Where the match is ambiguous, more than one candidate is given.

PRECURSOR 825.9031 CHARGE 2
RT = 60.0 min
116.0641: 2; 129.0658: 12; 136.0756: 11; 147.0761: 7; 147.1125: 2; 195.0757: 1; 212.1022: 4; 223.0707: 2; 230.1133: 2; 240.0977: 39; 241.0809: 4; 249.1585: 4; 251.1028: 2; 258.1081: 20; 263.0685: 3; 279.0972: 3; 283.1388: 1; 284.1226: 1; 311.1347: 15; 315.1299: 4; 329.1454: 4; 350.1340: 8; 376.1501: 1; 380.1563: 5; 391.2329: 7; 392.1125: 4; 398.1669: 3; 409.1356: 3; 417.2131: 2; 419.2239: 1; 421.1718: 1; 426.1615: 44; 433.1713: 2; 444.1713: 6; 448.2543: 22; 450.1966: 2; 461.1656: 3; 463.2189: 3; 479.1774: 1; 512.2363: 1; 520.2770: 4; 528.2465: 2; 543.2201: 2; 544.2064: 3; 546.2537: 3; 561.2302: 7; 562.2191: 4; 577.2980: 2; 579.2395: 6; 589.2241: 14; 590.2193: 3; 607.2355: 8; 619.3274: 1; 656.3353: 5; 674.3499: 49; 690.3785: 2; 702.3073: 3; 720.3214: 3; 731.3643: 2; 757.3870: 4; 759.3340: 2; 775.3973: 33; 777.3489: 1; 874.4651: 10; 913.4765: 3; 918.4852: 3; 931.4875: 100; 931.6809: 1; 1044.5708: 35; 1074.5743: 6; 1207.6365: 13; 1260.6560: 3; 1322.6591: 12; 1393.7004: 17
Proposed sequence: EQADYIGVTPEGPFK - 0.99
Formula: C75H111N17O25; Calculated mass: 1649.7937 Da; Bonds covered: 12 of 14; From protein: Adenosylhomocysteinase (ahcY, A1B5H5); Residues: 443-457; Species: Paracoccus denitrificans; Order not shown by the fragments: E1-Q2, P13-F14
Assignments:
mz,ion
147.1125,y1
391.2329,y3
448.2543,y4
577.2980,y5
674.3499,y6
775.3973,y7
874.4651,y8
931.4875,y9
1044.5708,y10
1207.6365,y11
1322.6591,y12
1393.7004,y13
258.1081,b2
329.1454,b3
444.1713,b4
607.2355,b5
720.3214,b6
656.3353,y6-H2O
757.3870,y7-H2O
913.4765,y9-H2O
240.0977,b2-H2O
241.0809,b2-NH3
311.1347,b3-H2O
426.1615,b4-H2O
589.2241,b5-H2O
702.3073,b6-H2O
759.3340,b7-H2O
230.1133,a2
579.2395,a5
251.1028,int(DY-CO)
279.0972,int(DY)
284.1226,int(PEG)
315.1299,int(QAD)
350.1340,int(ADY)
463.2189,int(ADYI)
528.2465,int(PEGPF)
136.0756,immonium Y
Another precursor seems to contribute: M[Oxidation]DEWGVDIAVTGSQK, charge 2, m/z 826.38; its peaks: b2 263.0685, b3 392.1125, y4 419.2239, y7 690.3785, y9 918.4852, y11 1074.5743, y12 1260.6560

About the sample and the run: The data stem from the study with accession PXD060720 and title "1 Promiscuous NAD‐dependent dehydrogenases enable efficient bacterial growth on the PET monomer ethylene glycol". Organism(s): Paracoccus denitrificans SD1. Experimental condition: material: cells. Protease used: trypsin. For these measurements the instrument was Orbitrap Exploris 480 and fragmentation was done by HCD.